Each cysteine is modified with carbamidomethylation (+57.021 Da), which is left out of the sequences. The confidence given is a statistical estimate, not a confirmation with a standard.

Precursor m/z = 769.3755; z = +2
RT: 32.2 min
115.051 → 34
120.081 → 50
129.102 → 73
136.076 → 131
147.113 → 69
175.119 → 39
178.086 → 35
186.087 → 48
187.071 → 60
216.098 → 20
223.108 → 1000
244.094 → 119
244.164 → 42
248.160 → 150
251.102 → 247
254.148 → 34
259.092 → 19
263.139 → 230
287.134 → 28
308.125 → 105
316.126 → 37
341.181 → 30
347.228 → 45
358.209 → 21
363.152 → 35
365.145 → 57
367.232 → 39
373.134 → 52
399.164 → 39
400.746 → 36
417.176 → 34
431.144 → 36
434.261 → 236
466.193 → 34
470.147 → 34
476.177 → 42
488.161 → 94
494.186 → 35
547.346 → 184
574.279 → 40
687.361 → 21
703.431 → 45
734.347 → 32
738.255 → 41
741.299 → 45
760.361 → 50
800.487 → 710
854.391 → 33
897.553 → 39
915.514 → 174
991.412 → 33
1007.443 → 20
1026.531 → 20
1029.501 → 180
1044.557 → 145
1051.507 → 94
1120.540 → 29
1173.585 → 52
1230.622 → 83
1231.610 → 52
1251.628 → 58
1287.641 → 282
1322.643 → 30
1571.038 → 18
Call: SYGGEEDPGVISVTK
ID confidence: 99%
Formula: C66H104N16O26 | Calculated mass: 1536.7308 Da | Error: +3.7 ppm | Share of listed intensity explained: 72% | Backbone bonds with an ion: 12 of 14 | Protein match: Transaldolase (PSYICH_LOCUS2941, A0A9P0CM88) | Protein positions: 205-219 | Order not fixed by the main ion series: S1-Y2, G9-V10
Interpreted peaks:
223.108  a2
800.487  y8
1287.641  y13
251.102  b2
434.261  y4
547.346  y5
915.514  y9
248.160  y2
1044.557  y10
136.076  Y immonium
244.094  GGE internal
308.125  b3
1230.622  y12
129.102  y1-H2O
147.113  y1
187.071  GE internal
365.145  b4
373.134  GGEE internal
760.361  precursor-H2O 2+
347.228  y3
703.431  y7
476.177  b5-H2O
738.255  b7
367.232  PGVI internal
400.746  y8 2+
494.186  b5
466.193  a5
254.148  PGV internal
115.051  GG internal
259.092  EE internal

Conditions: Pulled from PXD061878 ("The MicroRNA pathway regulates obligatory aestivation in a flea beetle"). Sample from Psylliodes chrysocephalus. Recorded for this sample: material: whole body, adult females (pool of 4). The proteins underwent trypsin digestion. Fragment spectra were generated by HCD and measured on Q Exactive.